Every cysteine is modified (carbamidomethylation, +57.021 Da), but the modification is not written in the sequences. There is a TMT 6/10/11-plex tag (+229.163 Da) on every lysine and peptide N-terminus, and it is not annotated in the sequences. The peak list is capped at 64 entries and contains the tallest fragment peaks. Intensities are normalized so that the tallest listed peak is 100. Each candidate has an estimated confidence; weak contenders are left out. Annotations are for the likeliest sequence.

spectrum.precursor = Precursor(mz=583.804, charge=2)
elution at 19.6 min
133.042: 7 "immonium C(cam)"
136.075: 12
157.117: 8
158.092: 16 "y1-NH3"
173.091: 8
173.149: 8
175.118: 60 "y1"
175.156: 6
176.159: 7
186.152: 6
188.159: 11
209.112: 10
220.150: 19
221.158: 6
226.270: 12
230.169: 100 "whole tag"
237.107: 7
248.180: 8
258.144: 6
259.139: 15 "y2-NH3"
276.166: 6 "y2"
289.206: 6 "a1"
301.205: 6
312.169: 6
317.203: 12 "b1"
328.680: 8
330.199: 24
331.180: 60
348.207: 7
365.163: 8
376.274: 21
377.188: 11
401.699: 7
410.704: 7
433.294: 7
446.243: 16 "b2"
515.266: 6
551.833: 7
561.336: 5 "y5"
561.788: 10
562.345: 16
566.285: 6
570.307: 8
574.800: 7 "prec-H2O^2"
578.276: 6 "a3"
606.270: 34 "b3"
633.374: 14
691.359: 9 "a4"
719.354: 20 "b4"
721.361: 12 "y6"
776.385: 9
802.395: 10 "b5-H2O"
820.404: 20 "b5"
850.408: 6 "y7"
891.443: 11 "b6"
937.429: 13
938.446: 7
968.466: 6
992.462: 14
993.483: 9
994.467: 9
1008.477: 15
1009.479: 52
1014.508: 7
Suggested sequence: SECITATR (99%)
Modified residues: only the fixed ones
Chemical formula: C44[13C]4H84N13[15N]O17S
Calculated mass: 1165.5964 Da
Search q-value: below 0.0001
Protein match: Centromere protein F (CENPF, P49454)
Protein positions: 1326-1333
Measured neutral mass: 1165.593 Da
Order taken from the database: none

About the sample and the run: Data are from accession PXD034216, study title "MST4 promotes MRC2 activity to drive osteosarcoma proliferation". The sample was taken from Homo sapiens. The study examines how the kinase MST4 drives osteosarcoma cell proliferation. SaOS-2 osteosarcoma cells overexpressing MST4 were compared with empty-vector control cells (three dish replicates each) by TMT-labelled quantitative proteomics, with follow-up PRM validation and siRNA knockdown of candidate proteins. The sample: strain: SaOS-2; material: osteosarcoma cells; tmt mix: MST4 overexpression and empty vector control, three replicates each. Protein cleavage by trypsin. Note that the data were acquired on Orbitrap Fusion with HCD fragmentation.